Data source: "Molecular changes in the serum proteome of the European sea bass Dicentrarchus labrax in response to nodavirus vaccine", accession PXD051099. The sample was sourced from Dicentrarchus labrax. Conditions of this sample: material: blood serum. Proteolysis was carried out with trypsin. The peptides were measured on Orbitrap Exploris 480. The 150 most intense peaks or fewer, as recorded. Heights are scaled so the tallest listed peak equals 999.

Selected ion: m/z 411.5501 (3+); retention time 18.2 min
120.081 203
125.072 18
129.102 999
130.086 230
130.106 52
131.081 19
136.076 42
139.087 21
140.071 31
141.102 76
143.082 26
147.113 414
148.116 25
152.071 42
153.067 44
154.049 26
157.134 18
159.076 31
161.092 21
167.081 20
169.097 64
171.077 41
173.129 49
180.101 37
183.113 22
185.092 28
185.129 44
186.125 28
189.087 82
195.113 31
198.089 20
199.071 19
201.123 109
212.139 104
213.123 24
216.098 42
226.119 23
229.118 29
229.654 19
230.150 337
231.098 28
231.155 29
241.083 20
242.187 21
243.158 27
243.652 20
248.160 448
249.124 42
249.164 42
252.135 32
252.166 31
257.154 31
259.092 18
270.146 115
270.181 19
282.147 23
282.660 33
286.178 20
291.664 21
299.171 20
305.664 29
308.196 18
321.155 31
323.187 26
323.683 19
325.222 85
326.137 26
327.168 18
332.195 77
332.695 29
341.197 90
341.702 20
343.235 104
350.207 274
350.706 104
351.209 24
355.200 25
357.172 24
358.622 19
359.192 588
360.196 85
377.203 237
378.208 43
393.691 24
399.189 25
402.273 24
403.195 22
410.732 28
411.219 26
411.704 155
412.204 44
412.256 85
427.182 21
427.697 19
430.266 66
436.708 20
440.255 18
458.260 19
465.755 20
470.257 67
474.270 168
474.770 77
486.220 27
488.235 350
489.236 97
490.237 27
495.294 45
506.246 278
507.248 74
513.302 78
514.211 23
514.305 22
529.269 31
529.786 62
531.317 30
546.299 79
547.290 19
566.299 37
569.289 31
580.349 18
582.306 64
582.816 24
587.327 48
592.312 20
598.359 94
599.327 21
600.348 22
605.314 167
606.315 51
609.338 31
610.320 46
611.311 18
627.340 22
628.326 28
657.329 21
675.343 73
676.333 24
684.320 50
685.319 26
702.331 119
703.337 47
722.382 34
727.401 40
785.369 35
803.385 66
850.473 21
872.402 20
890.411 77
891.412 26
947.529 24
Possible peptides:
1. TKISTN[Ammonia-loss]VEETK (75%)
2. something else (25%)
Neutral mass: 1231.628 Da
Annotated peaks: 147.113 (y1), 248.160 (y2), 377.203 (y3), 506.246 (y4), 605.314 (y5), 702.331 (y6), 803.385 (y7), 890.411 (y8), 566.299 (y10 2+), 230.150 (b2), 343.235 (b3), 430.266 (b4), 531.317 (b5), 628.326 (b6), 727.401 (b7), 129.102 (y1-H2O), 130.086 (y1-NH3), 359.192 (y3-H2O), 180.101 (y3-H2O 2+), 488.235 (y4-H2O), 684.320 (y6-H2O), 785.369 (y7-H2O), 872.402 (y8-H2O), 436.708 (y8-H2O 2+), 212.139 (b2-H2O), 213.123 (b2-NH3), 325.222 (b3-H2O), 513.302 (b5-H2O), 257.154 (b5-H2O 2+), 610.320 (b6-H2O), 305.664 (b6-H2O 2+), 355.200 (b7-H2O 2+), 402.273 (a4), 161.092 (ST-CO internal), 171.077 (TN[Ammonia-loss]-CO internal), 173.129 (IS-CO internal), 183.113 (IS-H2O internal), 189.087 (ST internal), 199.071 (TN[Ammonia-loss] internal), 201.123 (IS internal), 229.118 (VE internal), 231.098 (ET internal), 241.083 (EE-H2O internal), 242.187 (KI internal), 259.092 (EE internal), 326.137 (N[Ammonia-loss]VE internal), 399.189 (ISTN[Ammonia-loss] internal), 427.182 (TN[Ammonia-loss]VE internal), 130.106 (y1-H2O iso1), 148.116 (y1 iso1), 231.155 (b2 iso1), 249.164 (y2 iso1), 360.196 (y3-H2O iso1), 378.208 (y3 iso1), 489.236 (y4-H2O iso1), 490.237 (y4-H2O iso2), 507.248 (y4 iso1), 514.305 (b5-H2O iso1), 606.315 (y5 iso1), 685.319 (y6-H2O iso1), 703.337 (y6 iso1), 891.412 (y8 iso1)